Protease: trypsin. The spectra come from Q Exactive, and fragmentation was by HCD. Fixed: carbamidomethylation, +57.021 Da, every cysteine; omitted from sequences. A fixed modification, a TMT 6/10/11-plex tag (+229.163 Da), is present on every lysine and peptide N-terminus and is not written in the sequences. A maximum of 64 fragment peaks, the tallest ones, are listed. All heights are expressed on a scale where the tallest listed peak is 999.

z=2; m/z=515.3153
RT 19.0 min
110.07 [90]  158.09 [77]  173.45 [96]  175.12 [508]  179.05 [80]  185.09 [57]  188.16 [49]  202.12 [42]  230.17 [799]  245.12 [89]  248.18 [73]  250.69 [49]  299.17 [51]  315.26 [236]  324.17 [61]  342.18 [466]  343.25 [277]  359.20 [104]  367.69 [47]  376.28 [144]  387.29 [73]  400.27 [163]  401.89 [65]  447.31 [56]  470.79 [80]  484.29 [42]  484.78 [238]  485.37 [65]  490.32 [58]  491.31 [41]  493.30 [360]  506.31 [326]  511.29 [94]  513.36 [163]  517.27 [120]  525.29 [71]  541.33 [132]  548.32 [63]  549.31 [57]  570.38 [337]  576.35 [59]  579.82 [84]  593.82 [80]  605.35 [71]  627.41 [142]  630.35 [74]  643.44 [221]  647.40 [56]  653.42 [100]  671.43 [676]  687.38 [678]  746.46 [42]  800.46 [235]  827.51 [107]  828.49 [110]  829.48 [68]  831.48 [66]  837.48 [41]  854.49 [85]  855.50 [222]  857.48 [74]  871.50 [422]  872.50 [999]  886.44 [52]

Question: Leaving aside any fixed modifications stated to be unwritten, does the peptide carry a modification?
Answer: Modifications to report: none.

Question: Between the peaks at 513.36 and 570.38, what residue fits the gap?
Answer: The residue mass of glycine (G) is 57.02, which matches the gap of 57.02.

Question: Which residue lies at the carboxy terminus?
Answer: That is arginine (R).

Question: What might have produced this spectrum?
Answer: IGLGTPSR
Reliability: 99%

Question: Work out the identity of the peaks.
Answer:
m/z 158.09: y1-NH3
m/z 175.12: y1
m/z 185.09: internal PS
m/z 230.17: cleaved tag
m/z 245.12: y2-NH3
m/z 315.26: a1
m/z 342.18: y3-NH3
m/z 343.25: b1
m/z 359.20: y3
m/z 400.27: b2
m/z 485.37: a3
m/z 506.31: precursor-H2O 2+
m/z 513.36: b3
m/z 517.27: y5
m/z 570.38: b4
m/z 630.35: y6
m/z 653.42: b5-H2O
m/z 671.43: b5
m/z 687.38: y7

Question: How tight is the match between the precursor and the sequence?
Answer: We calculate m/z 515.3163, so the error is -2.0 ppm.

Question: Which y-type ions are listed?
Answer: y1, y3, y5, y6 and y7.

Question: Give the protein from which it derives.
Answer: Eukaryotic aspartyl protease family protein (At3g02740, Q9M8R6), residues 89 to 96; number of other genes with the same peptide: 1.

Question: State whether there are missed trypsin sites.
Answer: Zero missed sites.